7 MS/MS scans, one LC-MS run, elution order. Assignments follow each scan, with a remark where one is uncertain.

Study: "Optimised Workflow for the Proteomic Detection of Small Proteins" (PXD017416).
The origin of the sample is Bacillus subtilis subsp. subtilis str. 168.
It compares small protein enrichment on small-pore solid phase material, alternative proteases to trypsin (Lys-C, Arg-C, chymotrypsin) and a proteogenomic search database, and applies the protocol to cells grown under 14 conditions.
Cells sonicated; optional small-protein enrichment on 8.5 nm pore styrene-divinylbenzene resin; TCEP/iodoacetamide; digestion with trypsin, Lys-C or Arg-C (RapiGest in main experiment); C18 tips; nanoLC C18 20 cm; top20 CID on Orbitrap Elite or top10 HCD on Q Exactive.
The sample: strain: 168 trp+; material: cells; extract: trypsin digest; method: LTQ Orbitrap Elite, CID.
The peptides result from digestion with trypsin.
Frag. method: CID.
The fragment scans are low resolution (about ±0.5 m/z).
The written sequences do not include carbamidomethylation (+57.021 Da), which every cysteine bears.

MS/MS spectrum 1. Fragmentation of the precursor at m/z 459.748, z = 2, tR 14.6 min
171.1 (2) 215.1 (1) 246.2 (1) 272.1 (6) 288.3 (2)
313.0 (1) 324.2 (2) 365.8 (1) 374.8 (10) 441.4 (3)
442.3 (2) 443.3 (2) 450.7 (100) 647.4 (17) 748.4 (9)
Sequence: GLTPQTSSK 70%
What each peak is: y6 647.4 | y7 748.4 | y7^2+ 374.8 | b2 171.1 | b3 272.1 | parent-H2O^2+ 450.7

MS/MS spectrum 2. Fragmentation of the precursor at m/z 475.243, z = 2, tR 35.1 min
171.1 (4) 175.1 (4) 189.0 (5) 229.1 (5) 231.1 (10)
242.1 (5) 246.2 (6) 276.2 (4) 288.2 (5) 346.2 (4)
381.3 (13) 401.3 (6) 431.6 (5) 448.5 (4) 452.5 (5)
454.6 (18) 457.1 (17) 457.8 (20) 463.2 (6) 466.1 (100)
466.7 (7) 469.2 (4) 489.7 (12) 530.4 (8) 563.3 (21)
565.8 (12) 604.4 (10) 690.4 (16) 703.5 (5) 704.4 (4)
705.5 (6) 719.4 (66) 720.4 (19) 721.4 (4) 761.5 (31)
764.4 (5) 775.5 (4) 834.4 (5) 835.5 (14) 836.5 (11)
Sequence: STACELIR 99%
Modified residues: only the fixed ones
Chemical formula: C38H68N12O14S
Theoretical neutral mass: 948.4699 Da
What each peak is: y1 175.1 | y2 288.2 | y3 401.3 | y4 530.4 | y5 690.4 | y6 761.5 | y6^2+ 381.3 | b2 189.0 | b7 775.5 | b2-H2O 171.1 | b3-H2O 242.1 | parent-H2O^2+ 466.1

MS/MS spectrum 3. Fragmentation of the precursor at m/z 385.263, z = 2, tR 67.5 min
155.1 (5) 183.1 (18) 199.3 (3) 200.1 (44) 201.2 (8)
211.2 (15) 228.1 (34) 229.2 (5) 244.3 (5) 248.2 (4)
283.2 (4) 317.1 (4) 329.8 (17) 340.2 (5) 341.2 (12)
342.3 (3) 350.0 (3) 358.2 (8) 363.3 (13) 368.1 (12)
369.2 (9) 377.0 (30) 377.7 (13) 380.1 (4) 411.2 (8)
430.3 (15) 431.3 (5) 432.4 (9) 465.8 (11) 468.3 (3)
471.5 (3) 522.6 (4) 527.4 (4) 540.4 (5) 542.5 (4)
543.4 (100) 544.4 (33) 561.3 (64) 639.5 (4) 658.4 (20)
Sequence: unidentified

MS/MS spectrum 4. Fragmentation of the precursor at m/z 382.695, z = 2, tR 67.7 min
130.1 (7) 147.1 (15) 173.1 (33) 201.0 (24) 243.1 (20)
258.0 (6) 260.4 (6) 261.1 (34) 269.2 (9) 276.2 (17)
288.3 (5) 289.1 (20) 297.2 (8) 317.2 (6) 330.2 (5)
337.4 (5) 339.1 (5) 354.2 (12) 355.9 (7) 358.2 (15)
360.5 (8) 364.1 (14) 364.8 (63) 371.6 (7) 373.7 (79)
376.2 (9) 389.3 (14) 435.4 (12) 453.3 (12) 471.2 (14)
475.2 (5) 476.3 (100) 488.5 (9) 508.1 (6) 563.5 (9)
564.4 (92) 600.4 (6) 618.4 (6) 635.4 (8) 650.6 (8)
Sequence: NSSSEIK 80%
What each peak is: y1 147.1 | y3 389.3 | y4 476.3 | b3 289.1 | b4 376.2 | b6 618.4 | y1-NH3 130.1 | y2-NH3 243.1 | b4-H2O 358.2 | b6-H2O 600.4 | a3 261.1 | parent-H2O^2+ 373.7

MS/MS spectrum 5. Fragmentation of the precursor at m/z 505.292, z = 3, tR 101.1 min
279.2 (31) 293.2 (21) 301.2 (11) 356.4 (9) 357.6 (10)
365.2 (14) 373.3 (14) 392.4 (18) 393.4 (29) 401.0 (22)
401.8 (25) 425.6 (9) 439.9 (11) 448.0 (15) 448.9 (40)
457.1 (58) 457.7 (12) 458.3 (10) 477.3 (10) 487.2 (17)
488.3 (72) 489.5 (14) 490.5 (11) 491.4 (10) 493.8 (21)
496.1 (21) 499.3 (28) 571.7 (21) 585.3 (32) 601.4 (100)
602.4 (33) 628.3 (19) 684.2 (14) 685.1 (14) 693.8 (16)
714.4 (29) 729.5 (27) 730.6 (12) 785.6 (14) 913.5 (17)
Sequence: AGELITAEKIELAR 45%
What each peak is: y4 488.3 | y5 601.4 | y5^2+ 301.2 | y6 729.5 | y6^2+ 365.2 | b6 585.3 | b8^2+ 393.4 | b9 913.5 | b9^2+ 457.1 | parent-H2O^3+ 499.3 | y4 M+1 489.5 | y5 M+1 602.4 | y6 M+1 730.6

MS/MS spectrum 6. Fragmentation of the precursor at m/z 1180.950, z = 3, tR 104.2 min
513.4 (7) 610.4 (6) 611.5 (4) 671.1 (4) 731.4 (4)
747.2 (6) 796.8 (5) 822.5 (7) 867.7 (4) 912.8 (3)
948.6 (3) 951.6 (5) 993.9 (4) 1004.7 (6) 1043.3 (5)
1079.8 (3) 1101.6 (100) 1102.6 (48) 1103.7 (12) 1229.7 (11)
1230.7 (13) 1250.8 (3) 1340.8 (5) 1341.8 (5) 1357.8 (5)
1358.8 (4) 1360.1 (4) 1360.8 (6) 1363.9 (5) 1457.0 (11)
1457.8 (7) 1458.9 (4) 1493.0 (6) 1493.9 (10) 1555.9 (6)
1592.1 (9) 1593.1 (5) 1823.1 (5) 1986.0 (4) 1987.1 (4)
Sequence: AVVLARPDEQGNLEVCAYVVQKPGSEFAPAGLR 99%
Modified residues: only the fixed ones
Chemical formula: C156H250N44O48S
Theoretical neutral mass: 3539.8195 Da
What each peak is: y5 513.4 | y7 731.4 | y10 1004.7 | y11 1101.6 | y12 1229.7 | y13 1357.8 | y14 1457.0 | y15 1555.9 | b6 610.4 | b8 822.5 | b9 951.6 | b10 1079.8 | b12 1250.8 | b13 1363.9 | b14 1493.0 | b14^2+ 747.2 | b15 1592.1 | b17 1823.1 | b18 1986.0 | b18^2+ 993.9 | b19^2+ 1043.3 | y13-NH3 1340.8 | b16-H2O^2+ 867.7 | y11 M+1 1102.6 | y13 M+1 1358.8 | y14 M+1 1457.8 | b15 M+1 1593.1 | b18 M+1 1987.1

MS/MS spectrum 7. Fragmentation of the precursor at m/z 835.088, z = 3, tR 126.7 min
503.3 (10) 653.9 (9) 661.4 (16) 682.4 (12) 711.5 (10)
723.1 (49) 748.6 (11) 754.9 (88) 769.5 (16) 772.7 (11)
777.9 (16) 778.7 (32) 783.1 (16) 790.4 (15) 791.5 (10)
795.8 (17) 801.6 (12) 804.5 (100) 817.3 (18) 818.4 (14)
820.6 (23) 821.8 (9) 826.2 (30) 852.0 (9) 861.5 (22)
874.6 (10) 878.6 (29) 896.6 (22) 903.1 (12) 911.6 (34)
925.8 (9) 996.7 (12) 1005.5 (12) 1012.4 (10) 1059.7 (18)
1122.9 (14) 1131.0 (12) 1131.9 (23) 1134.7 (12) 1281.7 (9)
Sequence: IVELGGLTIYPDQNEAEWNSVR 90%
Modified residues: none
Chemical formula: C111H171N29O37
Theoretical neutral mass: 2502.2391 Da
What each peak is: y5 661.4 | y6 790.4 | y7 861.5 | y12^2+ 723.1 | y13^2+ 804.5 | y15^2+ 911.6 | y17^2+ 996.7 | b7 682.4 | b9 896.6 | b10 1059.7 | b9-H2O 878.6 | b14-H2O^2+ 748.6 | y6 M+1 791.5